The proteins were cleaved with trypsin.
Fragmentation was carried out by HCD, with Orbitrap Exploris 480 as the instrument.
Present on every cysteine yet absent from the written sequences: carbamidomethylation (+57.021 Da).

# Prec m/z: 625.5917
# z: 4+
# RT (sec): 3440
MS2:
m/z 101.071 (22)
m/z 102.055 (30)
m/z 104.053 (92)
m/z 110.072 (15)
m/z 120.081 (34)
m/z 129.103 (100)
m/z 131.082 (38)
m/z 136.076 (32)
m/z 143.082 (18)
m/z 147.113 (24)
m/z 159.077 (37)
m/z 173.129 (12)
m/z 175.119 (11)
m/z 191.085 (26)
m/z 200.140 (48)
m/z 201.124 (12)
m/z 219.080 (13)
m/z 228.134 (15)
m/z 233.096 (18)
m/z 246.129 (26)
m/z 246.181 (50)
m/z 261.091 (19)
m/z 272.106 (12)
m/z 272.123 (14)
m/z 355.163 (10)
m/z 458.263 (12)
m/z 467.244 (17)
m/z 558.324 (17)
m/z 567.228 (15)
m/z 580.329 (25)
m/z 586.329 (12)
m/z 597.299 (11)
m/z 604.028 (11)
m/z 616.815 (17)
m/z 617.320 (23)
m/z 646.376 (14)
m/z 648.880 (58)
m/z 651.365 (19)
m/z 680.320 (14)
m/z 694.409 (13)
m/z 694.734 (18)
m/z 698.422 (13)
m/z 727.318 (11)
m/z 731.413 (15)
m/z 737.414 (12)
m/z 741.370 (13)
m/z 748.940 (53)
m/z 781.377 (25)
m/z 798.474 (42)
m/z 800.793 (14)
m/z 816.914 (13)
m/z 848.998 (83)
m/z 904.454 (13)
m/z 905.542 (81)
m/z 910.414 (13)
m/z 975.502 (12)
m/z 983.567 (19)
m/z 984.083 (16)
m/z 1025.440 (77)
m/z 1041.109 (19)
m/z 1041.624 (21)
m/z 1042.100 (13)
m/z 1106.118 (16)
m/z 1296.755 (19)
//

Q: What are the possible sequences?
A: {"ASMEN[Deamidated]GVLTVTVPKEEVKKPDVK": "probable"}

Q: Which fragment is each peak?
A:
* 102.06 = imm(E)
* 104.05 = imm(M)
* 129.10 = y1-H2O
* 131.08 = a2
* 147.11 = y1
* 159.08 = b2
* 173.13 = internal TV-CO
* 191.09 = internal SM-CO
* 201.12 = internal TV
* 219.08 = internal SM
* 233.10 = internal ME-CO
* 246.18 = y2
* 261.09 = internal ME
* 272.11 = b3-H2O
* 272.12 = internal N[Deamidated]GV
* 458.26 = y4
* 604.03 = y16+++
* 648.88 = y11++
* 694.41 = y19+++
* 698.42 = y12++
* 737.41 = y20+++
* 748.94 = y13++
* 798.47 = y14++
* 849.00 = y15++
* 905.54 = y16++
* 1041.11 = y19++
* 1296.76 = y11

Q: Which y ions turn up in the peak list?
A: y1, y2, y4, y11, y12, y13, y14, y15, y16, y19 and y20.

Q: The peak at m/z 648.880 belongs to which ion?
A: m/z 648.880 is labelled y11++, which refers to the last 11 residues (PKEEVKKPDVK), charge 2+.